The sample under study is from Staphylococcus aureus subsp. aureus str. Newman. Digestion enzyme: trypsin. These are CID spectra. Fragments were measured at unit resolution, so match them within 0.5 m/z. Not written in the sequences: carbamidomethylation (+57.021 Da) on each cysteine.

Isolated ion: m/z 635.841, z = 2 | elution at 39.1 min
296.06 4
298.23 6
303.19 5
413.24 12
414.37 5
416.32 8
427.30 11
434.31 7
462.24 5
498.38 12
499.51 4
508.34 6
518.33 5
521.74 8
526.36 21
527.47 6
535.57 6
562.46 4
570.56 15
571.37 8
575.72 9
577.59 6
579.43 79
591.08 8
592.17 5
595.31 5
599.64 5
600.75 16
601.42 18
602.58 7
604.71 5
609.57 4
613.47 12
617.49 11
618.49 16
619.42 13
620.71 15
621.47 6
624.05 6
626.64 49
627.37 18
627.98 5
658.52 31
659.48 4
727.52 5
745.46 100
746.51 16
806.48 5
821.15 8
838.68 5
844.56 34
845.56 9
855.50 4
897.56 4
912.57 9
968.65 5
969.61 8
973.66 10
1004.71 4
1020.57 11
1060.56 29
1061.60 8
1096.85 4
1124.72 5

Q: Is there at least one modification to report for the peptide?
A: Negative.

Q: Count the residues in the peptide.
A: Its length is 12 residues.

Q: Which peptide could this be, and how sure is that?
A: LPSEVSGGQLQR (confidence 0.99)

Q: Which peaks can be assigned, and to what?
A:
745.46  y7
579.43  y11^2+
626.64  parent-H2O^2+
844.56  y8
658.52  y6
1060.56  y10
526.36  b5
601.42  y5
746.51  y7 isotope
570.56  y11-H2O^2+
498.38  a5
613.47  b6
427.30  b4
973.66  y9
845.56  y8 isotope
416.32  y3
1061.60  y10 isotope
602.58  y5 isotope
527.47  b5 isotope
508.34  b5-H2O
298.23  b3
595.31  b6-H2O
303.19  y2
968.65  b10
659.48  y6 isotope
855.50  b9